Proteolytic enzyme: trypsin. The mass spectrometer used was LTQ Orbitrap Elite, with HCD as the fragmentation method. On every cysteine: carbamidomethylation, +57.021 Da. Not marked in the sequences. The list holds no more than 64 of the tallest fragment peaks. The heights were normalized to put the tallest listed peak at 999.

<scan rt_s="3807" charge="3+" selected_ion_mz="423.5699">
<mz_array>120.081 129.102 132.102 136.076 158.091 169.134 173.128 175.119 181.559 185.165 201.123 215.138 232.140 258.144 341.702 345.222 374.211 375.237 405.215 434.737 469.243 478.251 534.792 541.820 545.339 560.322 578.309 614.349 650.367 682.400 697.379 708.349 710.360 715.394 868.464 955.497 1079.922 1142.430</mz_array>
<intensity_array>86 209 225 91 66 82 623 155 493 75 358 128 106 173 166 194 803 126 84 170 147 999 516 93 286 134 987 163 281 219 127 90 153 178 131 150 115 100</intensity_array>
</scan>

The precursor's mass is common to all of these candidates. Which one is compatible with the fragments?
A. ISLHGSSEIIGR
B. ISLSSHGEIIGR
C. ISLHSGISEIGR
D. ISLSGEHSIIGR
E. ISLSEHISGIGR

The answer is D, ISLSGEHSIIGR. The b and y ion matches total 8 for A, 10 for B, 8 for C, 13 for D and 10 for E.

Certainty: secure
Fragment matches: 175.119 y1, 232.140 y2, 345.222 y3, 545.339 y5, 682.400 y6, 341.702 y6++, 868.464 y8, 434.737 y8++, 955.497 y9, 478.251 y9++, 534.792 y10++, 578.309 y11++, 201.123 b2, 158.091 y1-NH3, 469.243 y9-H2O++, 173.128 a2, 258.144 LSG internal